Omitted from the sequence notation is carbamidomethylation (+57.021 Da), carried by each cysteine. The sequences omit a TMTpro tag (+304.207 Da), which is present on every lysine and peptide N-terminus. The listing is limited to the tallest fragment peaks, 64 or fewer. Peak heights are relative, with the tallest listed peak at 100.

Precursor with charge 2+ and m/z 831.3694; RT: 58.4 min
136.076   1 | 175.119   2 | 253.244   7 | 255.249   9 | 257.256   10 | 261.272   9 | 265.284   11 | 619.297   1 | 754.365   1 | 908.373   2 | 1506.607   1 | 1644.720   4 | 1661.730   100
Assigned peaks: 175.119 [y1 +R] | 619.297 [y6] | 908.373 [y8 +CE] | 754.365 [b4] | 1661.730 [parent] | 136.076 [immonium Y]
First choice: NGYDCECLGGGR
Confidence in the match: fairly high, 90%
Explained intensity: 68%; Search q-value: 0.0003; Precursor neutral mass: 1660.724 Da; Order taken from the database: N1-D4, C5-E6, C7-G11

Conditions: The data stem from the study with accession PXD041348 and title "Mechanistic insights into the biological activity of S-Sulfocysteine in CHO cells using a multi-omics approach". This sample is of Cricetulus griseus origin. Sample conditions: run type: fraction series; strain: CHO-K1 GS; material: cells; extract: tryptic peptides, high pH reversed-phase fraction; fraction: fraction 1. Protease for the digest: trypsin. Spectrometer: timsTOF Pro.